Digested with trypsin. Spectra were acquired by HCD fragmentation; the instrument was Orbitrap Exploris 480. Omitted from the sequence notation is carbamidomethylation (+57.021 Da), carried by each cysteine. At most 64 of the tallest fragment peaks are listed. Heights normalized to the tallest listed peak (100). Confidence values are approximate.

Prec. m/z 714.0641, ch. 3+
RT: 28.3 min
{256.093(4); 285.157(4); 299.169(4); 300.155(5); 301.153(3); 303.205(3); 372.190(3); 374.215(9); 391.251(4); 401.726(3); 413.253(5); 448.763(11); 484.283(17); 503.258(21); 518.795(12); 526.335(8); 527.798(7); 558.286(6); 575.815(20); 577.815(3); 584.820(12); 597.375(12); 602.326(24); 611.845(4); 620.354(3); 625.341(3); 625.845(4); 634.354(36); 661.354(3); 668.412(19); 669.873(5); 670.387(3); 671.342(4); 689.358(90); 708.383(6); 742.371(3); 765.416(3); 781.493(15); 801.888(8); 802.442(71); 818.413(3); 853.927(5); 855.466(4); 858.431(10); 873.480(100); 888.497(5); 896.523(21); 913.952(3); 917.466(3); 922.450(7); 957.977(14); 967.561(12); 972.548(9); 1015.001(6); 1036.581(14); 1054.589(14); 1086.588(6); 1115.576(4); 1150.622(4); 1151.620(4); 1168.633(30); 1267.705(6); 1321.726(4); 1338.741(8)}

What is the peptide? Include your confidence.
KGQVLAALDASNVAISVEQAR
ID confidence: very high, 99%

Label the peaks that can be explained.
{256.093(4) unknown; 285.157(4) internal GQV; 299.169(4) unknown; 300.155(5) internal ALD; 301.153(3) internal SNV; 303.205(3) unknown; 372.190(3) internal ASNV; 374.215(9) y3; 391.251(4) b8^2+; 401.726(3) y7^2+; 413.253(5) b4; 448.763(11) b9^2+; 484.283(17) b10^2+; 503.258(21) y4; 518.795(12) b11-H2O^2+; 526.335(8) b5; 527.798(7) b11^2+; 558.286(6) unknown; 575.815(20) b12-H2O^2+; 577.815(3) unknown; 584.820(12) b12^2+; 597.375(12) b6; 602.326(24) y5; 611.845(4) unknown; 620.354(3) unknown; 625.341(3) unknown; 625.845(4) b13-NH3^2+; 634.354(36) b13^2+; 661.354(3) b14-NH3^2+; 668.412(19) b7; 669.873(5) b14^2+; 670.387(3) unknown; 671.342(4) y6-H2O; 689.358(90) y6; 708.383(6) precursor-NH3^3+; 742.371(3) unknown; 765.416(3) unknown; 781.493(15) b8; 801.888(8) unknown; 802.442(71) y7; 818.413(3) unknown; 853.927(5) unknown; 855.466(4) y8-H2O; 858.431(10) unknown; 873.480(100) y8; 888.497(5) unknown; 896.523(21) b9; 913.952(3) unknown; 917.466(3) unknown; 922.450(7) unknown; 957.977(14) unknown; 967.561(12) b10; 972.548(9) y9; 1015.001(6) unknown; 1036.581(14) b11-H2O; 1054.589(14) b11; 1086.588(6) y10; 1115.576(4) unknown; 1150.622(4) b12-H2O; 1151.620(4) b12-H2O 13C; 1168.633(30) b12; 1267.705(6) b13; 1321.726(4) unknown; 1338.741(8) b14}

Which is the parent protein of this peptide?
Efflux transporter, RND family, MFP subunit (MXAN_2968, Q1D846), residues 96 to 116.

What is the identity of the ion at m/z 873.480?
The ion y8 gives the peak at m/z 873.480; it corresponds to the last 8 residues (AISVEQAR), charge 1+.